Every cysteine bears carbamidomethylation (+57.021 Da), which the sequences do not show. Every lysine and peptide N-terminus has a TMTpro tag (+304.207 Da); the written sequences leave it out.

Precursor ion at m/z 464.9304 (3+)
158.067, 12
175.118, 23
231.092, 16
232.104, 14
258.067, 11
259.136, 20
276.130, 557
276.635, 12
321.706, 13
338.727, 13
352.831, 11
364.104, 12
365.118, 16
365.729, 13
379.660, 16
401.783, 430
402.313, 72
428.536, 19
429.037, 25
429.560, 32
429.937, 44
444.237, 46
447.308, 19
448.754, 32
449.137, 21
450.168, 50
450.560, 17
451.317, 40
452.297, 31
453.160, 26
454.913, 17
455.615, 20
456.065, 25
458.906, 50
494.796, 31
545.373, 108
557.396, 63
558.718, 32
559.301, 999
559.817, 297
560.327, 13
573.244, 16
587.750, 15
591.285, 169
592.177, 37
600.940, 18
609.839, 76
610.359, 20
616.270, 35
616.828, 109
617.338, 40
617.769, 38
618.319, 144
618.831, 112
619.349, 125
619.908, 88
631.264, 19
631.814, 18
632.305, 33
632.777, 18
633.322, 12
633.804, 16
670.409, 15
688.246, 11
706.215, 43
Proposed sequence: RLIDEGETR (near certain, 98%)
Mods: only the fixed ones
Calculated monoisotopic mass: 1391.7693 Da
Explained intensity: 30%
Backbone bonds with an ion: 4 of 8
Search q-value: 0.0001
Organism: Streptomyces formicae
Observed mass: 1391.769 Da
Peak labels:
  559.301 b7^2
  591.285 y5
  609.839 b8^2
  444.237 y4-18
  494.796 b6^2
  175.118 y1
  259.136 y2-17
  573.244 y5-18

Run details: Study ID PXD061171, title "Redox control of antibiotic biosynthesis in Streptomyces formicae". Species of origin: Streptomyces formicae. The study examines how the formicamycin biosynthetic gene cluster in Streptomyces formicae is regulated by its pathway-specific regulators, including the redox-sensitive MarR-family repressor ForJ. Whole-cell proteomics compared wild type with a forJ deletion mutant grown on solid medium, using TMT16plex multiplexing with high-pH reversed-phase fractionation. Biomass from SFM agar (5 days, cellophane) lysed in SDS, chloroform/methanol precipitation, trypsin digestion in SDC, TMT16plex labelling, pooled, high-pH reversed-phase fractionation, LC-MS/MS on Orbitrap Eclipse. Experimental condition: material: whole-cell biomass; medium: SFM agar; time: 5 days growth. The protein sample was treated with trypsin for digestion. Recorded with CID fragmentation (instrument: Orbitrap Eclipse).